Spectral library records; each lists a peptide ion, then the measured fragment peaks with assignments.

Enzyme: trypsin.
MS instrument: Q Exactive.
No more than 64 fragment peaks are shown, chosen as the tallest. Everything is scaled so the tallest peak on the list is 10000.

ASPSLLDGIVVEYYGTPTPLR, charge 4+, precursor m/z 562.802
• 102.055 — 706 imm(E)
• 113.071 — 775
• 119.049 — 594
• 120.081 — 7183
• 129.102 — 417
• 131.081 — 2222 a2
• 136.075 — 10000 imm(Y)
• 139.464 — 424
• 143.117 — 964 internal-GI-CO
• 159.076 — 2214 b2
• 167.081 — 546 internal-SP-H2O
• 171.112 — 1874 internal-GI
• 171.148 — 2411 internal-VV-CO
• 175.118 — 2271 y1
• 183.149 — 740 internal-PL-CO
• 185.092 — 627 internal-SP
• 199.107 — 1271 internal-TP
• 199.144 — 1589 internal-VV
• 201.123 — 1710 internal-SL
• 211.144 — 389 internal-PL
• 229.118 — 2061 internal-LD
• 233.566 — 400
• 267.149 — 964
• 295.146 — 394
• 300.017 — 416
• 321.047 — 582
• 328.185 — 391 internal-VVE
• 344.415 — 698
• 366.180 — 1415
• 367.190 — 370
• 368.229 — 577 y3-NH3
• 370.377 — 708
• 385.255 — 4514 y3
• 392.181 — 770 internal-VEY
• 411.261 — 703 internal-PSLL
• 432.017 — 480
• 437.253 — 396
• 438.235 — 581 b5-H2O
• 480.280 — 367
• 486.303 — 932 y4
• 496.288 — 346
• 526.285 — 1221 internal-PSLLD
• 527.299 — 401
• 529.286 — 1484
• 547.297 — 1387
• 565.356 — 1257
• 583.359 — 7686 y5
• 660.384 — 1345
• 668.402 — 379
• 696.393 — 497
• 723.416 — 926 y7-H2O
• 741.427 — 1105 y7
• 759.447 — 567
• 795.460 — 385
• 830.486 — 2993
• 854.455 — 465 b9
• 886.474 — 1345 y8-H2O
• 904.487 — 1364 y8
• 977.554 — 499
• 1023.560 — 371
• 1049.537 — 735 y9-H2O
• 1067.551 — 898 y9
• 1178.578 — 372 y10-H2O
• 1196.594 — 528 y10
Match confidence: firm

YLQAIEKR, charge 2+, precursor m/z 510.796
• 101.071 — 509 imm(Q)
• 102.055 — 1025 imm(E)
• 110.071 — 1335
• 112.087 — 404 imm(R-NH3)
• 115.087 — 429
• 120.081 — 1656
• 127.594 — 516
• 129.102 — 5811
• 130.064 — 762
• 130.086 — 477
• 133.330 — 523
• 136.075 — 10000 imm(Y)
• 139.458 — 764
• 143.117 — 400
• 146.026 — 471
• 147.112 — 732
• 153.055 — 398
• 158.092 — 673 y1-NH3
• 159.091 — 1497
• 169.133 — 431
• 170.060 — 1256
• 171.112 — 793
• 175.118 — 2917 y1
• 183.148 — 383
• 184.112 — 377
• 197.128 — 566
• 197.221 — 552
• 199.107 — 402
• 200.141 — 505
• 201.123 — 721
• 204.134 — 397
• 220.405 — 663
• 240.135 — 490
• 247.931 — 693
• 249.160 — 2776 a2
• 255.150 — 409
• 263.681 — 355
• 272.177 — 513
• 280.953 — 616
• 300.008 — 660
• 315.165 — 669
• 321.031 — 909
• 344.392 — 1608
• 370.343 — 788
• 370.395 — 401
• 382.210 — 494
• 399.405 — 1072
• 411.237 — 876
• 412.220 — 403
• 431.270 — 726
• 432.025 — 419
• 446.270 — 502
• 466.278 — 770
• 468.744 — 562
• 517.308 — 2311
• 545.303 — 2874
• 557.824 — 381
• 612.268 — 372
• 616.374 — 1335 y5
• 630.417 — 519
• 645.369 — 438
• 658.387 — 379
• 744.436 — 3750 y6
• 857.520 — 643 y7
Match confidence: good

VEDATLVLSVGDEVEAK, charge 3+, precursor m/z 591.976
• 102.055 — 1947 imm(E)
• 120.081 — 9351
• 129.102 — 9873 y1-H2O
• 130.086 — 2275 y1-NH3
• 133.085 — 7061
• 136.075 — 1530
• 147.112 — 4070 y1
• 159.112 — 6899 internal-SV-CO
• 173.128 — 3438
• 177.112 — 2314
• 183.112 — 4500
• 185.164 — 3816 internal-LV-CO
• 187.107 — 3628 internal-SV
• 187.144 — 1393 internal-TL-CO
• 197.127 — 1582 internal-TL-H2O
• 200.138 — 1417 y2-H2O
• 201.123 — 9355 a2
• 208.401 — 1257
• 213.159 — 2252 internal-LV
• 215.138 — 1650 internal-TL
• 218.149 — 4839 y2
• 221.127 — 1895
• 229.117 — 3848 b2
• 263.756 — 1340
• 281.053 — 1304
• 329.181 — 1301 y3-H2O
• 344.145 — 1389 b3
• 344.483 — 2362
• 347.192 — 2021 y3
• 355.069 — 3745
• 370.481 — 2404
• 381.140 — 1284
• 383.192 — 2220
• 385.245 — 1442 internal-ATLV
• 399.150 — 1937
• 399.536 — 2427
• 401.156 — 1843
• 401.211 — 1805
• 432.151 — 1753
• 445.275 — 1379
• 446.259 — 2932 y4
• 498.215 — 2644 b5-H2O
• 500.272 — 2100
• 512.235 — 2247
• 516.227 — 1282 b5
• 530.238 — 1572
• 539.241 — 1218
• 540.263 — 1464
• 575.293 — 3174
• 611.301 — 5747 b6-H2O
• 624.302 — 1887
• 629.312 — 6938 b6
• 690.327 — 1478 y6
• 710.368 — 1501 b7-H2O
• 728.387 — 1841
• 747.350 — 9731 y7
• 839.412 — 2705
• 846.418 — 4175 y8
• 908.536 — 1763
• 933.449 — 10000 y9
• 936.520 — 1382
• 938.484 — 2473
• 959.565 — 1265
• 1046.531 — 2856 y10
Match confidence: firm